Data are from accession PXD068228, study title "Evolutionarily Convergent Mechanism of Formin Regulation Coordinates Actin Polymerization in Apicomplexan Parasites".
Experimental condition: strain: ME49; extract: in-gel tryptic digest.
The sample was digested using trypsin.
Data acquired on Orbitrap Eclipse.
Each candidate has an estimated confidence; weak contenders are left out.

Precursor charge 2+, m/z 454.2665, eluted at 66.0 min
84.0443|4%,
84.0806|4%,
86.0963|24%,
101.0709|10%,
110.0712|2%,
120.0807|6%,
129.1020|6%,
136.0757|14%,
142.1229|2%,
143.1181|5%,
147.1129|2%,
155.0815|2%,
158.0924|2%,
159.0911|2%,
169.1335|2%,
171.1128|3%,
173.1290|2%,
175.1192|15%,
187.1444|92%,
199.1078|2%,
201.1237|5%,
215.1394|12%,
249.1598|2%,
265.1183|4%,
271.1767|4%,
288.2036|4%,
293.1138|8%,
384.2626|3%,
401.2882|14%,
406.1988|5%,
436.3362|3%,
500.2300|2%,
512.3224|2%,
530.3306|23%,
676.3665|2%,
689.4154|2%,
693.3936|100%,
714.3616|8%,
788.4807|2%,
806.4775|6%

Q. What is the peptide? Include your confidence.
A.
1) TLYELLR - high, 99%

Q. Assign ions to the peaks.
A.
m/z 84.0443: E-H2O immonium
m/z 86.0963: L/I immonium
m/z 136.0757: Y immonium
m/z 158.0924: y1-NH3
m/z 175.1192: y1
m/z 187.1444: a2
m/z 215.1394: b2
m/z 265.1183: internal-YE-CO
m/z 271.1767: y2-NH3
m/z 288.2036: y2
m/z 293.1138: internal-YE
m/z 384.2626: y3-NH3
m/z 401.2882: y3
m/z 406.1988: internal-LYE
m/z 512.3224: y4-H2O
m/z 530.3306: y4
m/z 676.3665: y5-NH3
m/z 693.3936: y5
m/z 806.4775: y6

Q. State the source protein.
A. DnaJ domain-containing protein (TGME49_315690, A0A125YK84), residues 21 to 27.